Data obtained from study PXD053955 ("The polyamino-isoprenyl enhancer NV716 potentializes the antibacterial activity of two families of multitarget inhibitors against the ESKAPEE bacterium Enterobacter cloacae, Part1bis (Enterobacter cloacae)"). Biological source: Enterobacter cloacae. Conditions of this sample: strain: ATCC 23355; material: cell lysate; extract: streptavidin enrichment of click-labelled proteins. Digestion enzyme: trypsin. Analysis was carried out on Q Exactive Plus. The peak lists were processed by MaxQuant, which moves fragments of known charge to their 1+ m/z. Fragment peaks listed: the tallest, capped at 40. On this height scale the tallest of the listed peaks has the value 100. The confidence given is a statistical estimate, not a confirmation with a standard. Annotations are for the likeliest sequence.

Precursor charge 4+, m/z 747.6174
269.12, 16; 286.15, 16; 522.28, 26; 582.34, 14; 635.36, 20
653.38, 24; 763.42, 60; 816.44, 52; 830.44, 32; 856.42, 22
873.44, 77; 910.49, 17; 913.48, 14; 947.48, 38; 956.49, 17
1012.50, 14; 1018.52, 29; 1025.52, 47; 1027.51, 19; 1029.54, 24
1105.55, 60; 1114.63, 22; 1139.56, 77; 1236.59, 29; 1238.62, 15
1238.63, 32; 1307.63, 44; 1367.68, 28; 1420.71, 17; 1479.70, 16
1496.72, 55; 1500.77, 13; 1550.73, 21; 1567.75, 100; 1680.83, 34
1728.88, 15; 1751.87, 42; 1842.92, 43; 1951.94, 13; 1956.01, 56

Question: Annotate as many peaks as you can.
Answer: y5+ 582.34; y6+ +A 653.38; y7+ +Y 816.44; y8+ +M 947.48; y9+ +A 1018.52; y10+ +S 1105.55; y11+ +M 1236.59; y12+ +A 1307.63; y13+ +I 1420.71; b4+ 522.28; b5+ +I 635.36; b6+ +Q 763.42; b7+ +F 910.49; b8+ +D 1025.52; b9+ +N 1139.56; b10+ +V 1238.63; b11+ +E 1367.68; b12+ +E 1496.72; b13+ +A 1567.75; b14+ +I 1680.83; b15+ +A 1751.87; b12-NH3+ 1479.70; b13-NH3+ 1550.73; b17-H2O+ 1951.94

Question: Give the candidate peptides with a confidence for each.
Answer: HRLDIQFDNVEEAIAMSAMYAANHLK
Match confidence: 0.99
Next best: none in contention

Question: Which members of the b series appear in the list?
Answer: b4, b5, b6, b7, b8, b9, b10, b11, b12, b13, b14 and b15.

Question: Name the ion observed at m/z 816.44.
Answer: It is y7+ at m/z 816.44: the last 7 residues (YAANHLK), charge 1+.

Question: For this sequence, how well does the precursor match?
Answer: We calculate m/z 747.6180, so the error is -0.8 ppm.

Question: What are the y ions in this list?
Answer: y5, y6, y7, y8, y9, y10, y11, y12 and y13.